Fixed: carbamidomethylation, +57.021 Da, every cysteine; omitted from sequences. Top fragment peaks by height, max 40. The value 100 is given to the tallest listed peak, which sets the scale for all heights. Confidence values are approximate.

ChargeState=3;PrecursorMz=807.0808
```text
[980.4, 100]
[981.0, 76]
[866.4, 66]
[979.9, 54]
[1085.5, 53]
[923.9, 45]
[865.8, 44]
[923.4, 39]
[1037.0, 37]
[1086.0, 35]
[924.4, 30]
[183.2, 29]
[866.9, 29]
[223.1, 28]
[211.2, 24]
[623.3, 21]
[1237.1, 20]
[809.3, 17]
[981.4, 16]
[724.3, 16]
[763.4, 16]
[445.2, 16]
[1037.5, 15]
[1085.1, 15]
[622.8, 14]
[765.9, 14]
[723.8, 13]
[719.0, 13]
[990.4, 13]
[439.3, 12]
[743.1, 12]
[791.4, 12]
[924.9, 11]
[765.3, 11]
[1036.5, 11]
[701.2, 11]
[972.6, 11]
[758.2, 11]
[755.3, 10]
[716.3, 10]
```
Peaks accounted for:
m/z 223.1: a2
m/z 623.3: y11 2+
m/z 716.3: b13 2+
m/z 723.8: y20 3+
m/z 755.3: b14-H2O 2+
m/z 763.4: y7
m/z 765.9: y14 2+
m/z 809.3: y15 2+
m/z 866.4: y16 2+
m/z 923.9: y17 2+
m/z 972.6: y9-NH3
m/z 980.4: y18 2+
m/z 1037.0: y19 2+
m/z 1085.5: y20 2+
Peptide matches:
* SYPILDNSGVEVRPEVAFAEAR (prob. 0.90)
Monoisotopic mass: 2418.2179 Da | Precursor mass error: +1.1 ppm | Share of listed intensity explained: 43% | Bonds covered: 10 of 21 | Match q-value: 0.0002

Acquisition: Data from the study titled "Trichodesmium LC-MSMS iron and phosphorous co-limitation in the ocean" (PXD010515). Sample from Trichodesmium erythraeum IMS101. Sample details: strain: IMS101. The sample was digested using trypsin. Measurements were performed with Orbitrap Fusion as the instrument. The fragment scans are low resolution (about ±0.5 m/z).